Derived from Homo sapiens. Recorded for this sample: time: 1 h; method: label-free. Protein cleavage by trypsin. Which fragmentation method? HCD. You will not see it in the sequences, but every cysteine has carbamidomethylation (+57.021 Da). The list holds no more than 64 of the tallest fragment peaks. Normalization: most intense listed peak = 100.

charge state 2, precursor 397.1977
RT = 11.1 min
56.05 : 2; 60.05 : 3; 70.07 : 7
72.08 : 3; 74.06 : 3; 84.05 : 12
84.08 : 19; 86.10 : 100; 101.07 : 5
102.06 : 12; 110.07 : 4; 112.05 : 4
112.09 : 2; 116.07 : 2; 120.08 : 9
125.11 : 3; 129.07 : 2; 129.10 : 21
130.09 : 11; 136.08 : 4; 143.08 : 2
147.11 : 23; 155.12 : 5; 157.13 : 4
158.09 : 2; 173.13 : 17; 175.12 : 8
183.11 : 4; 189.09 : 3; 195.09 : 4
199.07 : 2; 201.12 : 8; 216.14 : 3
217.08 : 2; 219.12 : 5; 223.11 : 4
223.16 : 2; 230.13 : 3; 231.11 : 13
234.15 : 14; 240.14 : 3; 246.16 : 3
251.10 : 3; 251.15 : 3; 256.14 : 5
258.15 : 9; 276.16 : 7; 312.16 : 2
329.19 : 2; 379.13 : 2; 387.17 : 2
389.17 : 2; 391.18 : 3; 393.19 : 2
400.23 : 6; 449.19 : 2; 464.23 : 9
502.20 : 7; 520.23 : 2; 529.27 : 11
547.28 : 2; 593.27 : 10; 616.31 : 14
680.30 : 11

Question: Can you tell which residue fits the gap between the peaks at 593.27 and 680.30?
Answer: With a residue mass of 87.03, serine (S) matches the gap of 87.03.

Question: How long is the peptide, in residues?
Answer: A total of 7 residues.

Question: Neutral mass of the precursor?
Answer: Taking the proton mass 1.00728 off the m/z and then multiplying by 2 gives 792.381 Da.

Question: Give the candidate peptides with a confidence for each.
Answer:
  LSEAM(+15.99)AR 99%

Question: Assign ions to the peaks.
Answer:
- immonium S, 60.05
- immonium E-H2O, 84.05
- immonium L/I, 86.10
- immonium E, 102.06
- immonium R-NH3, 112.09
- y1-NH3, 158.09
- a2, 173.13
- y1, 175.12
- b2-H2O, 183.11
- b2, 201.12
- y2, 246.16
- y3-CH4SO, 329.19
- y3, 393.19
- y4-CH4SO, 400.23
- y4, 464.23
- y5-CH4SO, 529.27
- y5, 593.27
- y6-CH4SO, 616.31
- y6, 680.30

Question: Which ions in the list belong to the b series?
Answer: b2.

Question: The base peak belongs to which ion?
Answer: What appears at m/z 86.10 is immonium L/I, namely the immonium ion of leucine or isoleucine.